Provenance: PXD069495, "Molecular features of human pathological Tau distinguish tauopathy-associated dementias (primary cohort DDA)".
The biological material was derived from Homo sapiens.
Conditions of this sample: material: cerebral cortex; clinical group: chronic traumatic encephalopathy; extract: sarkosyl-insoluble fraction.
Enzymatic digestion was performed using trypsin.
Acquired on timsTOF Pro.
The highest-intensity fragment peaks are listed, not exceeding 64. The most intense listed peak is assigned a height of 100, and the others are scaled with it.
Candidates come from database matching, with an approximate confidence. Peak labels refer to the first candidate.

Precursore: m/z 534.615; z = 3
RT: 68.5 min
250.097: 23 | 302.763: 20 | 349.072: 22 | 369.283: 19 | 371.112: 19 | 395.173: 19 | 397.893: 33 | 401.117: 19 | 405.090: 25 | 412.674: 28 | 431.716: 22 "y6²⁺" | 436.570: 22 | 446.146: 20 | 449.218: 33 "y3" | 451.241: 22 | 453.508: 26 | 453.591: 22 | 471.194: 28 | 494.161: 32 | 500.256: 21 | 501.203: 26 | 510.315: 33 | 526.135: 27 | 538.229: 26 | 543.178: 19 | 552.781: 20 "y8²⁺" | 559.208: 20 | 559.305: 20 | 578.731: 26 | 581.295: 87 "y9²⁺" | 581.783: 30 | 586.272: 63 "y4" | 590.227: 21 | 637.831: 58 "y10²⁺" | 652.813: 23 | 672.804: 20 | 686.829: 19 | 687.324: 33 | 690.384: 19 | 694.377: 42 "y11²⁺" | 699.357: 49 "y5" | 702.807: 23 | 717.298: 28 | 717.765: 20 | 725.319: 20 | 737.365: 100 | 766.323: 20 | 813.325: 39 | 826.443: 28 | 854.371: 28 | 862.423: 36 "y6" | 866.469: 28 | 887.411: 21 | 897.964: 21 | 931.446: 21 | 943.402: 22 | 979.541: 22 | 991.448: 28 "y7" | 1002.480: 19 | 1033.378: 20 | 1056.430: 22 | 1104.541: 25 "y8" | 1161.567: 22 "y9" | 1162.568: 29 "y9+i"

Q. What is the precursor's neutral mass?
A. The neutral mass is 1600.823 Da, from (m/z − 1.00728) × 3.

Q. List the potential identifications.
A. DVILGLEYLHC[Propionamide]QK (secure)

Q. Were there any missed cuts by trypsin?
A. Missed sites: 0.

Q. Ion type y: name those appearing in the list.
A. y3, y4, y5, y6, y7, y8, y9, y10 and y11.

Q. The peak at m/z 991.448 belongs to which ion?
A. m/z 991.448 is assigned as y7, that is, the last 7 residues (EYLHCQK), charge 1+.

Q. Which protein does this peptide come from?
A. Calcium/calmodulin-dependent protein kinase kinase 1 (CAMKK1, Q8N5S9), residues 258 to 270.